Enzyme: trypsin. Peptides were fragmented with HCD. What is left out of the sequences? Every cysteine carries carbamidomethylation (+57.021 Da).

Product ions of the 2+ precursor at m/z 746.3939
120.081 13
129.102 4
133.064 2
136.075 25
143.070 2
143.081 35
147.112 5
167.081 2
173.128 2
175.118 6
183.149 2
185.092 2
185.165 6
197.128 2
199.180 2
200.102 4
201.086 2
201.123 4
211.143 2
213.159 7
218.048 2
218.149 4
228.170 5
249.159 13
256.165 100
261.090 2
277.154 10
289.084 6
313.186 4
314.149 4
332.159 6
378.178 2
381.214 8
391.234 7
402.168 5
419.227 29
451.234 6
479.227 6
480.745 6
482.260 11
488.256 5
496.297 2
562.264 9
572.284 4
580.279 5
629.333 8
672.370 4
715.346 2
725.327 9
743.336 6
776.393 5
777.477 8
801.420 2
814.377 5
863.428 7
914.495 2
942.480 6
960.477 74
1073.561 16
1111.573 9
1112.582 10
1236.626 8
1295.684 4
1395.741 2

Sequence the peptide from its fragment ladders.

The neutral mass of the precursor (m/z 746.3939, 2+) is 1490.773 Da.

y series (read from the C-terminus; start 19.018, water plus a proton):
y1 147.112: +128.094 = K
y2 218.149: +71.037 = A
y3 381.214: +163.065 = Y
y4 482.260: +101.046 = T
y5 629.333: +147.073 = F
y6 776.393: +147.060 = F
y7 863.428: +87.035 = S
y8 960.477: +97.049 = P
y9 1073.561: +113.084 = L/I
y10 1236.626: +163.065 = Y
Last y ion to MH+: 255.15 = perhaps R + V (order unknown)

b ladder from the N-terminus, baseline proton = 1.007:
b(n) 143.081: +142.074 = possibly A + A
b(n) 256.165: +113.084 = L/I
b(n) 419.227: +163.062 = Y
b(n) 1111.573: +692.346 = a gap, not read here
Difference between MH+ less water and the last b ion: 362.20 = a gap, not read here

Combined: (142.074 Da)LYLPSFFTYAK. These steps give only the mass of each gap. Mass does not tell L from I, so L stands for either.

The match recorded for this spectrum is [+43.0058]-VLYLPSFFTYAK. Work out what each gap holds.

[+43.0058]-V accounts for the 142.074 gap (calc. 142.074).
Whole peptide: calculated 1490.781 Da, measured 1490.773.

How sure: 99%
Ions assigned: b2 = 256.165; y8 = 960.477; b1 = 143.081; b3 = 419.227; immonium Y = 136.075; y9 = 1073.561; int(LY-CO) = 249.159; immonium F = 120.081; y4 = 482.260; int(LY) = 277.154; b9+i = 1112.582; b9 = 1111.573; y10 = 1236.626; y5 = 629.333; y3 = 381.214; y7 = 863.428; a3 = 391.234; int(PSFF) = 479.227; int(PSFFTY) = 743.336; int(PSF) = 332.159; y8-H2O = 942.480; y8(2+) = 480.745; a2 = 228.170; y6 = 776.393; y1 = 147.112; int(PSF-H2O) = 314.149; y1-H2O = 129.102; y2 = 218.149; y2-NH3 = 201.123; int(PS) = 185.092; int(LP-CO) = 183.149; int(PS-H2O) = 167.081; int(LP) = 211.143